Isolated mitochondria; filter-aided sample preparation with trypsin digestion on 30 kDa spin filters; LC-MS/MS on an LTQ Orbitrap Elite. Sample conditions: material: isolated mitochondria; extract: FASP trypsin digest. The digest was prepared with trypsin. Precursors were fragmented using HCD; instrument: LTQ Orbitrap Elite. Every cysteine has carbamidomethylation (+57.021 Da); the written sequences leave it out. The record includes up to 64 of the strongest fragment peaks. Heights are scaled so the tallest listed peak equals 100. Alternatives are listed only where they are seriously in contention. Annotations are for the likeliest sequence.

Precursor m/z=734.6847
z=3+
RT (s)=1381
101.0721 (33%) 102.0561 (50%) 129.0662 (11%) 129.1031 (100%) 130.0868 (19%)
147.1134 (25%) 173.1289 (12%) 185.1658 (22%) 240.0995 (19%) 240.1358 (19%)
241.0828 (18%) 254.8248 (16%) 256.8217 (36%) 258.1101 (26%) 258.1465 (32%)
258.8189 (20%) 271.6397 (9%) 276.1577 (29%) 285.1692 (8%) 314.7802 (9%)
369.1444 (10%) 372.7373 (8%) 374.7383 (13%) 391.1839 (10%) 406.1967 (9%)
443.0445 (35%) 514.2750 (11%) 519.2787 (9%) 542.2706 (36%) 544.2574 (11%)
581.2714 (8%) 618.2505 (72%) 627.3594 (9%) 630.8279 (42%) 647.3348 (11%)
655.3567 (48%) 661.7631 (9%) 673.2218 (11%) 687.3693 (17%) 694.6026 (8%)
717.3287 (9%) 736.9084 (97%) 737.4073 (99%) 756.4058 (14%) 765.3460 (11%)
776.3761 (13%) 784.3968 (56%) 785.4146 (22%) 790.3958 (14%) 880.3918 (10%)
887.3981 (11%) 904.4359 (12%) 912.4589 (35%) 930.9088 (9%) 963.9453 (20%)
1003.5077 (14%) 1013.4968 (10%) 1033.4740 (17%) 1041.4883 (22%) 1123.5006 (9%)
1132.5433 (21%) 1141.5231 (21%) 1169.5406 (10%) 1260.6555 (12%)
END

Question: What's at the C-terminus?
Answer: Lysine [K].

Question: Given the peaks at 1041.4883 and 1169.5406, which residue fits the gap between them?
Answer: The separation is 128.0523, consistent with glutamine (Q) at residue mass 128.0586.

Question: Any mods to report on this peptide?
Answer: No, there is none to report.

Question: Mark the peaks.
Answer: {"147.1134": "y1", "276.1577": "y2", "391.1839": "y3", "519.2787": "y4", "647.3348": "y5", "776.3761": "y6", "904.4359": "y7", "1033.4740": "y8", "581.2714": "y9^2", "285.1692": "b2", "542.2706": "b4", "271.6397": "b4^2", "655.3567": "b5", "784.3968": "b6", "912.4589": "b7", "1041.4883": "b8", "1169.5406": "b9", "963.9453": "b15^2", "129.1031": "y1-18", "130.0868": "y1-17", "258.1465": "y2-18", "887.3981": "y7-17", "765.3460": "y12-18^2", "514.2750": "a4", "627.3594": "a5", "756.4058": "a6", "1013.4968": "a8", "101.0721": "imm. Q", "102.0561": "imm. E"}

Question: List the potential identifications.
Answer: RQQELEQEQEQEQKDEK, near certain

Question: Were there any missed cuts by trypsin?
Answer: Missed cleavages: 2; C-terminal to R1 and K14.

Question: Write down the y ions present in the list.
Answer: y1, y2, y3, y4, y5, y6, y7, y8 and y9.

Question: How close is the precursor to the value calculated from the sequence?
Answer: We calculate m/z 734.6805, so the error is +5.7 ppm.